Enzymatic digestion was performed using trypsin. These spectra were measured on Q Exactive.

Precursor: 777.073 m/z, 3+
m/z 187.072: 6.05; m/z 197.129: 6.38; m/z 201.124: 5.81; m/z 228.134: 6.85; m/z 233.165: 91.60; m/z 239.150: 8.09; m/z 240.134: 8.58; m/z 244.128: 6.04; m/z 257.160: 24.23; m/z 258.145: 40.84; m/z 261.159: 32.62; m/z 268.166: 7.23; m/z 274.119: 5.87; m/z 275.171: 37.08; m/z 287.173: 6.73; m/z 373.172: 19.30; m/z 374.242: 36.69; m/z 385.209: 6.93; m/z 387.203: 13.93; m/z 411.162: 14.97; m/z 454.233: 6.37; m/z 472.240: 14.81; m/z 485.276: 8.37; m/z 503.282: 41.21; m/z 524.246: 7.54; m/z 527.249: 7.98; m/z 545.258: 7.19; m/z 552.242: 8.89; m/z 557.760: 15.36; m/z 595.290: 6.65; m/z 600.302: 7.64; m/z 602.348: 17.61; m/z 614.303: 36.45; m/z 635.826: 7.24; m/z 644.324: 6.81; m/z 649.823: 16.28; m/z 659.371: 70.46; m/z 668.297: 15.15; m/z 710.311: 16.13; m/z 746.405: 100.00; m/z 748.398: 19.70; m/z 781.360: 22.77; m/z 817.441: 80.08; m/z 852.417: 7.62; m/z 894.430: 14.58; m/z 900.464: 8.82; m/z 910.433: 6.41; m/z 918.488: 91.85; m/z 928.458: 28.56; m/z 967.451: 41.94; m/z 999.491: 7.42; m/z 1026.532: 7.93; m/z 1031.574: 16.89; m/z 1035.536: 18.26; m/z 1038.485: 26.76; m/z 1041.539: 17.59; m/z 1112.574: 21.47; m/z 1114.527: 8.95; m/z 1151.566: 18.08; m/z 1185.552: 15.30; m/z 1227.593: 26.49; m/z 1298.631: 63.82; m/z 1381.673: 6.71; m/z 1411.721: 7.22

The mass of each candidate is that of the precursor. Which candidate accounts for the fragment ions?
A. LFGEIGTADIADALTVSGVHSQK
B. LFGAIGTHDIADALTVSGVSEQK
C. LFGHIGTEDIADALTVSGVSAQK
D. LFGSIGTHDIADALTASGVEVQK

LFGSIGTHDIADALTASGVEVQK, candidate D. Per candidate, the matched b and y ions number 2 for A, 2 for B, 2 for C and 18 for D.

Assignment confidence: 0.99
Identified fragments: y2 275.17, y3 374.24, y4 503.28, y5 602.35, y6 659.37, y7 746.41, y8 817.44, y9 918.49, y10 1031.57, b2 261.16, b9 928.46, b10 1041.54, b11 1112.57, b12 1227.59, b12++ 614.30, b13 1298.63, b13++ 649.82, b14 1411.72, y2-H2O 257.16, y2-NH3 258.15, y4-H2O 485.28, b4-H2O 387.20, b9-H2O 910.43, a2 233.17, internal-AD 187.07, internal-SI 201.12, internal-VQ 228.13, internal-SGV 244.13, internal-SGVE 373.17, internal-GVEV 385.21, internal-GTHD 411.16